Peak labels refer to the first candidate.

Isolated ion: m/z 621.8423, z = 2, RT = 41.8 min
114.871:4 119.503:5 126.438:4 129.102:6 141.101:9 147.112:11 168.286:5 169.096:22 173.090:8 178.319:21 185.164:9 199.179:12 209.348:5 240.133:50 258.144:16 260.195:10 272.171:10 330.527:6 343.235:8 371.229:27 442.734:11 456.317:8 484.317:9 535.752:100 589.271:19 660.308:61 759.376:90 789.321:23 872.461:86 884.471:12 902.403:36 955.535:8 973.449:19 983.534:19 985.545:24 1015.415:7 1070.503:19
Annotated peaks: 589.271 is y5 | 660.308 is y6 | 759.376 is y7 | 872.461 is y8 | 985.545 is y9 | 258.144 is b3 | 371.229 is b4 | 484.317 is b5 | 240.133 is b3-H2O | 343.235 is a4 | 456.317 is a5
Sequence: GTVIIVANDGQR - fairly confident, 90%
Modified residues: none
Formula: C52H91N17O18
Theoretical neutral mass: 1241.6728 Da
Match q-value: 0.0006
Neutral mass: 1241.670 Da
Likely also present: ATPALC[Nethylmaleimide]SSPDR (2+, m/z 621.79): 789.321 is y6 | 902.403 is y7 | 973.449 is y8 | 1070.503 is y9

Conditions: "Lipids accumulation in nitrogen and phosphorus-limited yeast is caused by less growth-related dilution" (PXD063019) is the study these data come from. The study covers Yarrowia lipolytica and Rhodotorula toruloides. Conditions of this sample: strain: IFO0880; material: cells; method: label-free data-dependent acquisition, Orbitrap Fusion Lumos. Enzymatic digestion was performed using trypsin. Fragmentation method: HCD.